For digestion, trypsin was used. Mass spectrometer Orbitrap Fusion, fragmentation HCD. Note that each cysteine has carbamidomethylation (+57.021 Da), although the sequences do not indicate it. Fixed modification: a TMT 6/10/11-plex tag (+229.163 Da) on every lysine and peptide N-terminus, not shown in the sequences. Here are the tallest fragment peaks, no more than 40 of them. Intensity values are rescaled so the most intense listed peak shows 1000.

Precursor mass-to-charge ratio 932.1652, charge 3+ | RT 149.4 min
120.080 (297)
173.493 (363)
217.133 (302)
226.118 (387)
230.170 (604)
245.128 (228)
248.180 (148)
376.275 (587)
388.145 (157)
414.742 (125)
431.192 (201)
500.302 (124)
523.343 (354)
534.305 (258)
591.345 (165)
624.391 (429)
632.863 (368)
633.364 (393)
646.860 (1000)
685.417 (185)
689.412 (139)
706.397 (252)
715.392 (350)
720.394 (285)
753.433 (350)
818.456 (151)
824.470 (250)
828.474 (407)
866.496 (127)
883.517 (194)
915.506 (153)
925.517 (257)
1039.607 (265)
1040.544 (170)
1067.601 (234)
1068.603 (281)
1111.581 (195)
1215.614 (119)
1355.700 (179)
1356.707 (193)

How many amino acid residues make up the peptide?
21 residues long.

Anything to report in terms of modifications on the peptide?
Modifications to report: none.

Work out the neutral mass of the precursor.
2793.474 Da, which is the difference m/z − 1.00728 multiplied by 3.

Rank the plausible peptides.
VRAEPTPSPQFPFADTAETFK, very strong, 99%

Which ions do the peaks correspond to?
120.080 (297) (imm(F))
173.493 (363) (n/a)
217.133 (302) (internal-FP-CO)
226.118 (387) (internal-PQ)
230.170 (604) (whole tag)
245.128 (228) (internal-FP)
248.180 (148) (n/a)
376.275 (587) (y1)
388.145 (157) (n/a)
414.742 (125) (n/a)
431.192 (201) (internal-PFAD)
500.302 (124) (n/a)
523.343 (354) (y2)
534.305 (258) (b8^2)
591.345 (165) (n/a)
624.391 (429) (y3)
632.863 (368) (n/a)
633.364 (393) (n/a)
646.860 (1000) (b10^2)
685.417 (185) (b4)
689.412 (139) (n/a)
706.397 (252) (n/a)
715.392 (350) (n/a)
720.394 (285) (b11^2)
753.433 (350) (y4)
818.456 (151) (n/a)
824.470 (250) (y5)
828.474 (407) (n/a)
866.496 (127) (b6-NH3)
883.517 (194) (b6)
915.506 (153) (n/a)
925.517 (257) (y6)
1039.607 (265) (a8)
1040.544 (170) (y7)
1067.601 (234) (b8)
1068.603 (281) (b8+i)
1111.581 (195) (y8)
1215.614 (119) (n/a)
1355.700 (179) (y10)
1356.707 (193) (y10+i)